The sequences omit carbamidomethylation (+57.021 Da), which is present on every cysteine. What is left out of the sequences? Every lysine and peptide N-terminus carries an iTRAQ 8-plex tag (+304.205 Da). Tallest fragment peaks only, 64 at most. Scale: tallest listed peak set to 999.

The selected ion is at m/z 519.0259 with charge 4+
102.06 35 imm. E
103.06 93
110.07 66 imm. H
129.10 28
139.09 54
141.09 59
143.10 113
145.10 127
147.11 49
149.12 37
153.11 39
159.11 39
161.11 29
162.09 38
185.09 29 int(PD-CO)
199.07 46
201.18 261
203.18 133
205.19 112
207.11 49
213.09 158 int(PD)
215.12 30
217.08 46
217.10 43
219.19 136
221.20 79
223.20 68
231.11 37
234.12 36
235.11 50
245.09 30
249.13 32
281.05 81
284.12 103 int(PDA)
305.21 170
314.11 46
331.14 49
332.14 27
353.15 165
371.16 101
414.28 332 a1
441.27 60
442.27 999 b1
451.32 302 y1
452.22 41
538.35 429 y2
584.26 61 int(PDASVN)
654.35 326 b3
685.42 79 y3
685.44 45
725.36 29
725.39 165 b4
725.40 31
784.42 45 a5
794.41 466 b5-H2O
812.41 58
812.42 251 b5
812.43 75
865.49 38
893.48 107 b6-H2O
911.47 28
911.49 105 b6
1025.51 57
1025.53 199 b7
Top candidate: HPDASVNFSEFSK (confidence 99%)
Modified residues: only the fixed ones
Elemental formula: C79[13C]14H141N23[15N]2O28
Calculated monoisotopic mass: 2072.0788 Da
Matched intensity: 59%
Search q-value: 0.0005
Order not shown by the fragments: P2-D3, F8-E10

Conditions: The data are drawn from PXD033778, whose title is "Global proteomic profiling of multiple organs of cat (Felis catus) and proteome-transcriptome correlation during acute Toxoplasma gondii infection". Organism(s): Felis catus. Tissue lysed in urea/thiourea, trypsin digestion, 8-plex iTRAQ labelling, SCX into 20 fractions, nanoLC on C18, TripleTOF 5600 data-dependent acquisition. The sample: time: 7 days post-infection. Proteolytic enzyme: trypsin. The instrument in this experiment was TripleTOF 5600.